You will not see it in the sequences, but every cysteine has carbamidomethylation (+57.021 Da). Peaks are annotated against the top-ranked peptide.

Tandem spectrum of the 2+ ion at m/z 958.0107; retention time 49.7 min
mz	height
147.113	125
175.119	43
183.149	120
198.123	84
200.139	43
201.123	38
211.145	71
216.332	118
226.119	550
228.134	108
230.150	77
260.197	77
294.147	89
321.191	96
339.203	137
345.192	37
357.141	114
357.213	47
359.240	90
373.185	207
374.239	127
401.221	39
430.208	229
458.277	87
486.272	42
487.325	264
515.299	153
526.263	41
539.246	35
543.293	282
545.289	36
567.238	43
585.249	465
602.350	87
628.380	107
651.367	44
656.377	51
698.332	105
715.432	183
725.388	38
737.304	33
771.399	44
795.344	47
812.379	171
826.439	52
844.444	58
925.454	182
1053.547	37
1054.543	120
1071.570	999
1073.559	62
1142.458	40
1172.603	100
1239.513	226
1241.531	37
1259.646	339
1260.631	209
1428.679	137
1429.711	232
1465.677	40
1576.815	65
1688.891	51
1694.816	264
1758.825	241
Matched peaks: 147.11 (y1 +K); 260.20 (y2 +I); 374.24 (y3 +N); 487.33 (y4 +I); 602.35 (y5 +D); 715.43 (y6 +L); 1071.57 (y10); 1172.60 (y11 +T); 1259.65 (y12 +S); 1576.82 (y15 +FGI); 211.15 (b2 +LP); 339.20 (b3 +Q); 486.27 (b4 +F); 543.29 (b5 +G); 656.38 (b6 +I); 357.21 (y3-NH3); 1053.55 (y10-H2O); 1054.54 (y10-NH3); 321.19 (b3-H2O); 526.26 (b5-NH3); 826.44 (b8-H2O); 183.15 (a2); 458.28 (a4); 515.30 (a5); 628.38 (a6); 198.12 (int(PQ-CO)); 200.14 (int(IN-CO)); 201.12 (int(IS)); 226.12 (int(PQ)); 228.13 (int(IN)); 357.14 (int(PGSD)); 373.19 (int(PQF)); 430.21 (int(PQFG)); 585.25 (int(PGSDLD))
Matches:
1. LPQFGISTPGSDLDINIK [near certain, 99%]
Mods: none | Molecular formula: C86H139N21O28 | Monoisotopic mass: 1914.0098 Da | Error: -1.6 ppm | Explained intensity: 66% | Bonds covered: 13 of 17 | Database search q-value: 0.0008 | Species: Mus musculus

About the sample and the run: Sample origin: Mus musculus. Digested with trypsin. Instrument used: Q Exactive HF.